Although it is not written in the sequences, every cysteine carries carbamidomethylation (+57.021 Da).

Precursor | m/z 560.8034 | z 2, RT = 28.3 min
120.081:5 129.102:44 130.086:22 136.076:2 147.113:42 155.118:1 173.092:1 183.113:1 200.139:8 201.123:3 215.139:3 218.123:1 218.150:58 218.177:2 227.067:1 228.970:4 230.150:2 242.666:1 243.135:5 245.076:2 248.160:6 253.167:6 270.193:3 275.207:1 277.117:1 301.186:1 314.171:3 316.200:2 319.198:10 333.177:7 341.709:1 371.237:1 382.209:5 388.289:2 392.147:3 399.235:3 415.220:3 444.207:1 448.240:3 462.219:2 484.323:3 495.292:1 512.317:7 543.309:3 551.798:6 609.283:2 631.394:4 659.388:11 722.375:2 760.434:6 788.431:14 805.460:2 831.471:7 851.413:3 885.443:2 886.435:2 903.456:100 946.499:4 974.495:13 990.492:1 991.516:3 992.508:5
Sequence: LREIFEDAK (99%)
PTMs: none
Chemical formula: C50H81N13O16
Error: -0.2 ppm
Matched intensity: 86%
Neutral mass: 1119.592 Da
Order not fixed by the main ion series: L1-R2
Peak assignments:
mz,ion
147.113,y1
218.150,y2
333.177,y3
462.219,y4
609.283,y5
722.375,y6
851.413,y7
270.193,b2
399.235,b3
512.317,b4
659.388,b5
788.431,b6
903.456,b7
974.495,b8
129.102,y1-H2O
130.086,y1-NH3
200.139,y2-H2O
201.123,y2-NH3
444.207,y4-H2O
990.492,y8-NH3
253.167,b2-NH3
382.209,b3-NH3
495.292,b4-NH3
885.443,b7-H2O
886.435,b7-NH3
371.237,a3
484.323,a4
631.394,a5
760.434,a6
946.499,a8
551.798,precursor-H2O++
215.139,int EI-CO
227.067,int ED-H2O
243.135,int EI
245.076,int ED
277.117,int FE
392.147,int FED
120.081,imm(F)

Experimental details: Recorded for this sample: organism: Metallosphaera javensis; material: whole cells; treatment: none (host monoculture). The peptides result from digestion with trypsin. MS instrument: Orbitrap Exploris 480 | fragmentation: HCD.